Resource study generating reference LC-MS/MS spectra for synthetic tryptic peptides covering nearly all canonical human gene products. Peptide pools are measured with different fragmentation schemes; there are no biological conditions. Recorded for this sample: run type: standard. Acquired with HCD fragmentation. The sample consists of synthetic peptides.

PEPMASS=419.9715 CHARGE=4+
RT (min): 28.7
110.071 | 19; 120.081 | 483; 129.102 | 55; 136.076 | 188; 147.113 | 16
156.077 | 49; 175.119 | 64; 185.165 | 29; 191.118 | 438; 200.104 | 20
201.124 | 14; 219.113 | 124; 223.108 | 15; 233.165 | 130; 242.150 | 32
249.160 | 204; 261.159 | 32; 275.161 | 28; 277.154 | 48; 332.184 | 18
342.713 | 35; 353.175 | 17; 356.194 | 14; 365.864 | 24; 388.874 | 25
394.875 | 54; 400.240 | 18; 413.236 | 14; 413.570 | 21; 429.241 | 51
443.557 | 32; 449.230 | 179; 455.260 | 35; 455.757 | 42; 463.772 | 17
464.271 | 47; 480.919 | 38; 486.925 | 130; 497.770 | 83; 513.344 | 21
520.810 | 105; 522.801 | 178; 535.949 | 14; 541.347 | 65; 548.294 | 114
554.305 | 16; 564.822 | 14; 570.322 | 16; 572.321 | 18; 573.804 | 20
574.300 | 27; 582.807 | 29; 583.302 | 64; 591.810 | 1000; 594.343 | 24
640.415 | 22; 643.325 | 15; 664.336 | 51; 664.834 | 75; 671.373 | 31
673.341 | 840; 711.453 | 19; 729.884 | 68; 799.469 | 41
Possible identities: {"AFLYSTHFRIHER": 0.99}
Modifications: none
Theoretical neutral mass: 1675.8583 Da
Bonds covered: 9 of 12
Neutral mass: 1675.857 Da
Peak assignments: 110.071 -> immonium H; 120.081 -> immonium F; 136.076 -> immonium Y; 175.119 -> y1; 191.118 -> a2; 219.113 -> b2; 233.165 -> int(FL-CO); 249.160 -> int(LY-CO); 261.159 -> int(FL); 277.154 -> int(LY); 332.184 -> y7+++; 365.864 -> y8+++; 394.875 -> y9+++; 429.241 -> y6++; 449.230 -> y10+++; 486.925 -> y11+++; 497.770 -> y7++; 535.949 -> y12+++; 548.294 -> y8++; 554.305 -> y4; 582.807 -> y9-H2O++; 583.302 -> y9-NH3++; 591.810 -> y9++; 664.336 -> y10-H2O++; 664.834 -> y10-NH3++; 673.341 -> y10++; 729.884 -> y11++